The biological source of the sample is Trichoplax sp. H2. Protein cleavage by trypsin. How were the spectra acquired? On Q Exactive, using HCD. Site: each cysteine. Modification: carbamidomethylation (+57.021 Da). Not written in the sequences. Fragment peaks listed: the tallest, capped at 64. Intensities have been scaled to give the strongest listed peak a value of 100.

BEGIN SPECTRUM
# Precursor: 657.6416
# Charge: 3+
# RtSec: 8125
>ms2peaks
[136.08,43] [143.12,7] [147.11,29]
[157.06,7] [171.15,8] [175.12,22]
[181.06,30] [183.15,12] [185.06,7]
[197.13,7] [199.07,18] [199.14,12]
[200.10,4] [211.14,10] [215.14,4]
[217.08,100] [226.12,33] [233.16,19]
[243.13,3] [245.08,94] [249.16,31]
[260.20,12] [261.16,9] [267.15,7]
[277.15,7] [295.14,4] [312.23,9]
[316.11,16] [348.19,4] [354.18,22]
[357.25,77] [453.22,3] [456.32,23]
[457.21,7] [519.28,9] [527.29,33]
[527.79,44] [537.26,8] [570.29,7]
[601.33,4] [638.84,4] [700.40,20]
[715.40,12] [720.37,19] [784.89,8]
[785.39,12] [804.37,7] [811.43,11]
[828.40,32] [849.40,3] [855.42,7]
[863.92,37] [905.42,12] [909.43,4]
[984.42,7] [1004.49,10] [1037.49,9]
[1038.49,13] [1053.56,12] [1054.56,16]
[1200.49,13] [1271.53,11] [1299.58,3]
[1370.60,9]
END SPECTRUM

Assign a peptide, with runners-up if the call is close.
DEASEYRQNYGSDVPLK
Probability: 99%
Other contenders: none in contention

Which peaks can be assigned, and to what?
217.08  a2
245.08  b2
357.25  y3
136.08  immonium Y
863.92  y15^2
828.40  y14^2
147.11  y1
456.32  y4
720.37  y12^2
316.11  b3
785.39  y13^2 isotope
715.40  y7
260.20  y2
183.15  internal-PL-CO
211.14  internal-PL
784.89  y13^2
197.13  internal-VP
855.42  y15-NH3^2
638.84  y11^2

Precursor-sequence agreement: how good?
We calculate m/z 657.6412, so the error is +0.6 ppm.

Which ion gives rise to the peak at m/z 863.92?
The signal at m/z 863.92 corresponds to y15^2, namely the last 15 residues (ASEYRQNYGSDVPLK), charge 2+.

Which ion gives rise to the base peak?
m/z: 217.08 | Ion: a2 | Description: the first 2 residues (DE), charge 1+, minus CO

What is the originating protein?
Proteasome subunit alpha type (TRIADDRAFT_63422, B3SAI5, Trichoplax adhaerens), residues 94 to 110.